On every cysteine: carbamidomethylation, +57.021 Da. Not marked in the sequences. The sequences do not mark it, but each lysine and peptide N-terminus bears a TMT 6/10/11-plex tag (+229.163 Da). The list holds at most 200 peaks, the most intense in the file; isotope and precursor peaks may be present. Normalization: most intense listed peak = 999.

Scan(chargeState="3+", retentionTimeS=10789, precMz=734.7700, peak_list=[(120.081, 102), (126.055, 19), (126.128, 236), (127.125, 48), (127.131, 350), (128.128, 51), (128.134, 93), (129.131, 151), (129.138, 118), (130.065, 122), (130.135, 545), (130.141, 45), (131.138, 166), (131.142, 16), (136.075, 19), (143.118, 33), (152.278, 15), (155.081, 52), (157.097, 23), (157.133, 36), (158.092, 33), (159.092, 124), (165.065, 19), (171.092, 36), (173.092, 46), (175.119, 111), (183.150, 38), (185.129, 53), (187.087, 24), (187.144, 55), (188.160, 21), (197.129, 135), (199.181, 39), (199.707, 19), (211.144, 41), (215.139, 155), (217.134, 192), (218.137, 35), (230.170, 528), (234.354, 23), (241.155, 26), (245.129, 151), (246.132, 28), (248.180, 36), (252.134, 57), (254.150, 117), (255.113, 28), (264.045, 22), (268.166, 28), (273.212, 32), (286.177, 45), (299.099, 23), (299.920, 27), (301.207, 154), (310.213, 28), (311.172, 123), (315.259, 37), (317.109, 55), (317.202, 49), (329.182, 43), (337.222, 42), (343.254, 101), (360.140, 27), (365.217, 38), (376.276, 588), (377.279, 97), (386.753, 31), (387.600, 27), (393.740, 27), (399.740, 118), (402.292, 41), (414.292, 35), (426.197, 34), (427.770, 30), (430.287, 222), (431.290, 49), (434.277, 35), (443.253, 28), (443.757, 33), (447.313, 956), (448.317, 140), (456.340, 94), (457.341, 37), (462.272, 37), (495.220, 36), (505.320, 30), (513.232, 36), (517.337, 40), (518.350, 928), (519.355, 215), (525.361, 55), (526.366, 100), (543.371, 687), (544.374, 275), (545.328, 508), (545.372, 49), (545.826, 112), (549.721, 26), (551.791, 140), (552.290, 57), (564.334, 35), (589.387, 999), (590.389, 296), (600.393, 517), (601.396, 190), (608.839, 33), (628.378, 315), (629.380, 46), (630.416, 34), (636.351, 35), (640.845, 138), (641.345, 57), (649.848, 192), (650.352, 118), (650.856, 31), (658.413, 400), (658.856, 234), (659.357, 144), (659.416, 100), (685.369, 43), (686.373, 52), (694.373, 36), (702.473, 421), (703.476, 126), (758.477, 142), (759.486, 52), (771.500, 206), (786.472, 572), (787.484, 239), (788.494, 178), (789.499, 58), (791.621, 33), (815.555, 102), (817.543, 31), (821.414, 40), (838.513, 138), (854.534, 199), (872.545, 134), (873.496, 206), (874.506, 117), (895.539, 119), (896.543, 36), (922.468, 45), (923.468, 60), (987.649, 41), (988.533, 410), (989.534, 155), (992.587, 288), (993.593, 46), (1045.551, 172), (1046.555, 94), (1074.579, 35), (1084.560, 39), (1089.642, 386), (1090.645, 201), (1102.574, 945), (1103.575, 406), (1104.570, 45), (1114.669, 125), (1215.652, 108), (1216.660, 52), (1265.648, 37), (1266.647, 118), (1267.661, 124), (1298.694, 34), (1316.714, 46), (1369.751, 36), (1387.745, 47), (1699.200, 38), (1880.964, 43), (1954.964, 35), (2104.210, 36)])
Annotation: 376.28: y1 +K, 447.31: y2 +A, 518.35: y3 +A, 589.39: y4 +A, 702.47: y5 +I, 815.56: y6 +L, 987.65: y8 +TA, 317.20: b1 +S, 430.29: b2 +L, 543.37: b3 +L, 600.39: b4 +G, 786.47: b5 +W, 873.50: b6 +S, 988.53: b7 +D, 1045.55: b8 +G, 1102.57: b9 +G, 1215.65: b10 +I, 1316.71: b11 +T, 1387.75: b12 +A, 525.36: b3-H2O, 1084.56: b9-H2O, 1298.69: b11-H2O, 402.29: a2, 758.48: a5, 1074.58: a9, 155.08: int. TA-H2O, 157.13: int. AL-CO, 173.09: int. TA, 185.13: int. AL, 187.14: int. IT-CO, 197.13: int. IT-H2O, 215.14: int. IT, 268.17: int. ITA-H2O, 286.18: int. ITA, 317.11: int. SDGG, 329.18: int. GGIT, 159.09: imm. W, 230.17: tag ion, 126.13: reporter ion, 127.13: reporter ion, 127.13: reporter ion, 128.13: reporter ion, 128.13: reporter ion, 129.13: reporter ion, 129.14: reporter ion, 130.14: reporter ion, 130.14: reporter ion, 131.14: reporter ion, 131.14: reporter ion, 377.28: y1 13C, 431.29: b2 13C, 448.32: y2 13C, 519.36: y3 13C, 544.37: b3 13C, 590.39: y4 13C, 601.40: b4 13C, 703.48: y5 13C, 759.49: a5 13C, 874.51: b6 13C, 989.53: b7 13C, 1046.56: b8 13C, 1103.58: b9 13C, 1104.57: b9 13C2, 1216.66: b10 13C
Possible sequences:
  SLLGWSDGGITALIAAAK - secure, 99%
Molecular formula: C95[13C]8H170N22[15N]2O28
Mass error: +2.6 ppm
Share of listed intensity explained: 61%
Bond coverage: 17 of 17
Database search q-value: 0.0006
Protein match: Serine hydrolase BPHL (BPHL, Q86WA6)
Residues: 134-151

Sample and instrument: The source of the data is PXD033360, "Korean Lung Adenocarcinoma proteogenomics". Source species: Homo sapiens. Sample conditions: material: lung tissue; clinical group: never-smoker lung adenocarcinoma without EGFR or ALK alteration; extract: tryptic peptides, high-pH reversed-phase fraction, global proteome; fraction: 4. Protease: trypsin. Run on Q Exactive, fragmented with HCD.